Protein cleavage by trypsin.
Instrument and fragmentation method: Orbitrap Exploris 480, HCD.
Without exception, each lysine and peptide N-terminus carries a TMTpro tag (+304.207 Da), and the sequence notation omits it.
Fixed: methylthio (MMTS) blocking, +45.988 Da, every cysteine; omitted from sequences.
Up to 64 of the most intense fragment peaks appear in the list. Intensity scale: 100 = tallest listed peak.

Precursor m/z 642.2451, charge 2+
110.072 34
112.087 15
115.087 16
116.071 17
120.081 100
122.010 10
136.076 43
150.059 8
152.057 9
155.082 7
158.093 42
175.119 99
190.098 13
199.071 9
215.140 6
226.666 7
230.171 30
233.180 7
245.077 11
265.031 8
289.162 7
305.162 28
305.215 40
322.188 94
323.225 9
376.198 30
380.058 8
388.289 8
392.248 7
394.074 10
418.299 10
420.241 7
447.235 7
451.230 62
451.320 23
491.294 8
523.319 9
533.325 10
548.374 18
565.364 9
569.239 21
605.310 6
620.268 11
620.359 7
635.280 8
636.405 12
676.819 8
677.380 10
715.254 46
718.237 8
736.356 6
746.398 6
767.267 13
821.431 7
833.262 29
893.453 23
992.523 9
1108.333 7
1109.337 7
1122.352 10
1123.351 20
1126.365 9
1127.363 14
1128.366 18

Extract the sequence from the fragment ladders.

The uncharged mass of the precursor at m/z 642.2451 (2+) is 1282.476 Da.

The y series is read from the C-terminus and starts from water plus a proton (19.018):
y1 175.119: +156.101 = R
y2 322.188: +147.069 = F
y3 451.230: +129.042 = E
y5 715.254: +264.024 = tentatively C(+45.99) + D, order unknown
Gap between the last y ion and the whole peptide (MH+): 568.23 = tentatively C(+45.99) + D, after taking off the terminal +304.21, order unknown

b ions, from the N-terminus, starting at a proton (1.007):
b2 569.239: +568.232 = tentatively C(+45.99) + D, after taking off the terminal +304.21, order unknown
b3 718.237: +148.998 = C(+45.99)
b4 833.262: +115.025 = D
From: last b ion; to: whole peptide (MH+ - H2O); difference: 432.21 = an unassigned stretch

Partial sequence: [568.232]CDEFR.

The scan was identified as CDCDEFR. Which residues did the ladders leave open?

568.232 = [+304.2071]-C[+45.9877]D (calculated 568.231)
Its calculated mass is 1282.478 Da, and the precursor gives 1282.476.

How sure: high
Assigned peaks: y1 175.12 | y2 322.19 | y3 451.23 | y5 715.25 | b2 569.24 | b3 718.24 | b4 833.26 | y1-NH3 158.09 | y2-NH3 305.16 | int(DE) 245.08 | int(DC) 265.03 | int(DCD) 380.06 | int(CDE) 394.07 | imm. R-NH3 112.09 | imm. F 120.08 | intact tag 305.22